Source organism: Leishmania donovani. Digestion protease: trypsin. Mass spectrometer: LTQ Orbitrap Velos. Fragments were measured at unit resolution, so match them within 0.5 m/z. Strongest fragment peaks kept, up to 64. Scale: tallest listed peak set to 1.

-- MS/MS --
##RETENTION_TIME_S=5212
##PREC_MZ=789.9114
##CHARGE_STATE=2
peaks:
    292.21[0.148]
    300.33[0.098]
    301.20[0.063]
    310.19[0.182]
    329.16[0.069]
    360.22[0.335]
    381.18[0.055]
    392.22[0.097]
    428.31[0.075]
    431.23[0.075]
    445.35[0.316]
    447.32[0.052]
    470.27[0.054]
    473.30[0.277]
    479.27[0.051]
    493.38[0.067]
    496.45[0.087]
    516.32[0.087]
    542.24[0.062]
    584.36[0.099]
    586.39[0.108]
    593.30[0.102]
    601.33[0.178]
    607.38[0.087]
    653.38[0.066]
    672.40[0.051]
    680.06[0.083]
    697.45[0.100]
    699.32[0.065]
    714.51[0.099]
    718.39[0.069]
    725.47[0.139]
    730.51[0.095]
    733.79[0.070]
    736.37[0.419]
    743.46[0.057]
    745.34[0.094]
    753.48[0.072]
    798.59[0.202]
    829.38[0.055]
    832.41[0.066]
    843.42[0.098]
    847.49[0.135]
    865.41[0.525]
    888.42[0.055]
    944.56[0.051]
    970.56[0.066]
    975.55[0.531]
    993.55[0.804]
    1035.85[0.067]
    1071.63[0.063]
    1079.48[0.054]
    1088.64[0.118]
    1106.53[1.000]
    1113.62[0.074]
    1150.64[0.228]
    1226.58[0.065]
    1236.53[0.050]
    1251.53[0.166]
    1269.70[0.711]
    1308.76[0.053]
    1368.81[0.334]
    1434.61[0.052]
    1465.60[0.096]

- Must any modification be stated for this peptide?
  Nope.

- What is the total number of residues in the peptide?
  The peptide has 14 residues.

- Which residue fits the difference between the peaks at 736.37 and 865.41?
  Observed difference: 129.04. Matching residue: glutamate (E). Residue mass: 129.04.

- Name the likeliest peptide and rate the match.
  IPVYLQEENTSGTK [secure]

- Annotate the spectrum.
  - y10+, 1106.53
- y9+, 993.55
- y11+, 1269.70
- y8+, 865.41
- y7+, 736.37
- y12+, 1368.81
- a4+, 445.35
- b4+, 473.30
- b3+, 310.19
- y11-H2O+, 1251.53
- b3-H2O+, 292.21
- y8-H2O+, 847.49
- y10-H2O+, 1088.64
- b5+, 586.39
- b6-NH3+, 697.45
- b6+, 714.51
- b7+, 843.42
- y4+, 392.22
- y13+, 1465.60
- y6+, 607.38
- y7-H2O+, 718.39
- y5+, 493.38
- a8+, 944.56

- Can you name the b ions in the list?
  b3, b4, b5, b6 and b7.

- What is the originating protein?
  WD domain, G-beta repeat family protein (CGC21_24535, A0A3S5H5M7), residues 263 to 276 (shared; other genes: 2).

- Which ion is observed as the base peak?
  The ion at m/z 1106.53 is y10+, corresponding to the last 10 residues (LQEENTSGTK), charge 1+.

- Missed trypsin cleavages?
  Missed cleavages: none.